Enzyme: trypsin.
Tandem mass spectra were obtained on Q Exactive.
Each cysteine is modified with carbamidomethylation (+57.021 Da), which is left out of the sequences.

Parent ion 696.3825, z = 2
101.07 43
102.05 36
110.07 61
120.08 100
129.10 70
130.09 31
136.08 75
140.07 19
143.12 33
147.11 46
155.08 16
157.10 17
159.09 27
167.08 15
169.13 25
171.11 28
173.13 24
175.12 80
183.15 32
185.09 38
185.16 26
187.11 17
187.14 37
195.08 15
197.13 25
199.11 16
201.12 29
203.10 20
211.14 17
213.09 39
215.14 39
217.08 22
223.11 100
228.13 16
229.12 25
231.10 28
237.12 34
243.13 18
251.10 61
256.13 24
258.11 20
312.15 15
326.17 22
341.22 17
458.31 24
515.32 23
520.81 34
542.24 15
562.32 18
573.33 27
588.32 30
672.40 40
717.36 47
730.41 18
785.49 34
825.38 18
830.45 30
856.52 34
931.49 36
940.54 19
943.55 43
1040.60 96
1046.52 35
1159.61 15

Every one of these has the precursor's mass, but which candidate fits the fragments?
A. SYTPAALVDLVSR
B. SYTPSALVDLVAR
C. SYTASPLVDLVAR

B, sequence SYTPSALVDLVAR. How many b and y ions match? 5 for A, 10 for B and 8 for C.

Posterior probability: 0.99
Interpreted peaks: 136.08 -> Imm-Y, 175.12 -> y1, 223.11 -> a2, 251.10 -> b2, 256.13 -> PSA internal, 458.31 -> y4, 520.81 -> y10++, 562.32 -> y11-H2O++, 573.33 -> y5, 672.40 -> y6, 785.49 -> y7, 856.52 -> y8, 943.55 -> y9, 1040.60 -> y10